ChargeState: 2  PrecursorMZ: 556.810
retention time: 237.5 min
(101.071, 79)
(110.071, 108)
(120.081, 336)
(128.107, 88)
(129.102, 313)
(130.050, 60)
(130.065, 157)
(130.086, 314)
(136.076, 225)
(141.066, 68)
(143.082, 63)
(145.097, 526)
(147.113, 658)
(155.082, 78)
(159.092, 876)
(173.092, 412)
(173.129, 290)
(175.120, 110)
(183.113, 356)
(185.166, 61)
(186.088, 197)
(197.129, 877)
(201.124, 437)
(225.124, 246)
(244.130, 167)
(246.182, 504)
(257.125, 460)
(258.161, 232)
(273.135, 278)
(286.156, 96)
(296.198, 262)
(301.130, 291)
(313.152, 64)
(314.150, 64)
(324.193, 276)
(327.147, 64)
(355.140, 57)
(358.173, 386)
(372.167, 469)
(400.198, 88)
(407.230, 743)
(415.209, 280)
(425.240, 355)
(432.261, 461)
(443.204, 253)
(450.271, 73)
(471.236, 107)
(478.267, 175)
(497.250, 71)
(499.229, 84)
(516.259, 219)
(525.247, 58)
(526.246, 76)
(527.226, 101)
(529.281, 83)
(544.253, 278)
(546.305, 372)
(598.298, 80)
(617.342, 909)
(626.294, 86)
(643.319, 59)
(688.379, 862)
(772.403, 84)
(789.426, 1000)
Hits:
  (pyro)-QLVTAANWVK, very high
Modified residues: cyclisation to pyroglutamate on the N-terminus
Formula: C52H81N13O14
Matched intensity: 83%
Backbone bonds with an ion: 8 of 9
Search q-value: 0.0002
Precursor neutral mass: 1111.605 Da
Residues the ladder does not order: Q1-L2
Interpreted peaks: immonium Q (101.071), y1-H2O (129.102), y1-NH3 (130.086), internal AA (143.082), internal TA-CO (145.097), y1 (147.113), internal TA-H2O (155.082), immonium W (159.092), internal TA (173.092), internal VT-CO (173.129), internal VT-H2O (183.113), internal AN (186.088), a2 (197.129), internal VT (201.124), b2 (225.124), internal TAA (244.130), y2 (246.182), internal AAN (257.125), internal WV-CO (258.161), internal NW-CO (273.135), internal WV (286.156), a3 (296.198), internal NW (301.130), b3 (324.193), internal TAAN (358.173), internal ANW (372.167), internal NWV (400.198), b4-H2O (407.230), b4 (425.240), y3 (432.261), internal AANW (443.204), internal ANWV (471.236), b5-H2O (478.267), y4-NH3 (529.281), y4 (546.305), y5 (617.342), y6 (688.379), y7-NH3 (772.403), y7 (789.426)

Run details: Recorded for this sample: organism: human gut metagenome; material: feces; clinical group: healthy. Proteins were cut into peptides with trypsin. MS2 spectra: HCD, acquired on orbitrap.